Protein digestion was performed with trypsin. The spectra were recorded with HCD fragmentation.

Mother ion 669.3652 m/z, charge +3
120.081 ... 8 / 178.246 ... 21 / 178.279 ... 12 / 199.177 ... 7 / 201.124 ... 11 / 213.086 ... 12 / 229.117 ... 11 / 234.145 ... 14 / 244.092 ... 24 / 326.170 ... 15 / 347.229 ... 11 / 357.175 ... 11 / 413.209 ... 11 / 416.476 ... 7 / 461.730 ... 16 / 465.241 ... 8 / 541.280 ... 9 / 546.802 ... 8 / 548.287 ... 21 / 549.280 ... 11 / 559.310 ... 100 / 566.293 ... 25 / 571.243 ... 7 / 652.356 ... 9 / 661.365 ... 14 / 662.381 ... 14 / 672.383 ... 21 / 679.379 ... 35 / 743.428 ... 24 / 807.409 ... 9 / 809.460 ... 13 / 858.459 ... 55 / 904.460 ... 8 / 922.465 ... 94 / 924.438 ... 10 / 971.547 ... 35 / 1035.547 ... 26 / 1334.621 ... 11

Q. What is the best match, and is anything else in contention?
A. HVDLTIQDLLDAIPDISK
Est. probability: 0.99

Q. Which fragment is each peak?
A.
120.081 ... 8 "?" / 178.246 ... 21 "?" / 178.279 ... 12 "?" / 199.177 ... 7 "?" / 201.124 ... 11 "IS internal" / 213.086 ... 12 "PD internal" / 229.117 ... 11 "DL internal" / 234.145 ... 14 "y(2)" / 244.092 ... 24 "QD internal" / 326.170 ... 15 "IPD internal" / 347.229 ... 11 "y(3)" / 357.175 ... 11 "IQD internal" / 413.209 ... 11 "?" / 416.476 ... 7 "?" / 461.730 ... 16 "b(8)^2" / 465.241 ... 8 "b(4)" / 541.280 ... 9 "?" / 546.802 ... 8 "?" / 548.287 ... 21 "b(5)-H2O" / 549.280 ... 11 "?" / 559.310 ... 100 "y(5)" / 566.293 ... 25 "b(5)" / 571.243 ... 7 "?" / 652.356 ... 9 "?" / 661.365 ... 14 "b(6)-H2O" / 662.381 ... 14 "?" / 672.383 ... 21 "?" / 679.379 ... 35 "b(6)" / 743.428 ... 24 "y(7)" / 807.409 ... 9 "?" / 809.460 ... 13 "?" / 858.459 ... 55 "y(8)" / 904.460 ... 8 "b(8)-H2O" / 922.465 ... 94 "b(8)" / 924.438 ... 10 "?" / 971.547 ... 35 "y(9)" / 1035.547 ... 26 "b(9)" / 1334.621 ... 11 "?"

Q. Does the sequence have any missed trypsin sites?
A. None present.

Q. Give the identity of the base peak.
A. mz=559.310; ion=y(5); description=the last 5 residues (PDISK), charge 1+